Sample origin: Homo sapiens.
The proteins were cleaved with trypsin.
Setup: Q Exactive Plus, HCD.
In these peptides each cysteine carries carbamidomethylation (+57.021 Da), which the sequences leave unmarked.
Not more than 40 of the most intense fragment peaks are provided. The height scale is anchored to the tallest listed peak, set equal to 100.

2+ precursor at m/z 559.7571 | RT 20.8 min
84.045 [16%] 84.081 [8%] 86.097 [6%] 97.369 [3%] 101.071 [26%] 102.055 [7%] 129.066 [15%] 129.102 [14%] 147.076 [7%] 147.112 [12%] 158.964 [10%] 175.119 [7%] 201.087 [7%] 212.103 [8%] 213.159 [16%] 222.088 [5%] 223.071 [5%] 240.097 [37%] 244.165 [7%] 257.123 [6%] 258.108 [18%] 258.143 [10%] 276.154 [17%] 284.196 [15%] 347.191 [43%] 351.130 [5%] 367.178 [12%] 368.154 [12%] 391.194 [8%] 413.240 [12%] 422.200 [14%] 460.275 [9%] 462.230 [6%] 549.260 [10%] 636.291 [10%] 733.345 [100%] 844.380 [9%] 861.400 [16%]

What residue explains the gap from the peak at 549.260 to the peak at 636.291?
A difference of 87.031 is observed; it matches serine (S), residue mass 87.032.

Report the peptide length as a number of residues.
10 residues.

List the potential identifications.
EQQPSSASER, probability 0.99

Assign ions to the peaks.
84.045 is immonium E-H2O; 101.071 is immonium Q; 102.055 is a1; 175.119 is y1; 240.097 is b2-H2O; 257.123 is QQ internal; 258.108 is b2; 367.178 is y7++; 368.154 is b3-H2O; 391.194 is y3; 422.200 is y8-H2O++; 462.230 is y4; 549.260 is y5; 636.291 is y6; 733.345 is y7; 844.380 is y8-NH3; 861.400 is y8

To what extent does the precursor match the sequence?
Error -0.3 ppm vs. calculated m/z 559.7573.

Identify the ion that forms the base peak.
Assignment for m/z 733.345: y7, i.e. the last 7 residues (PSSASER), charge 1+.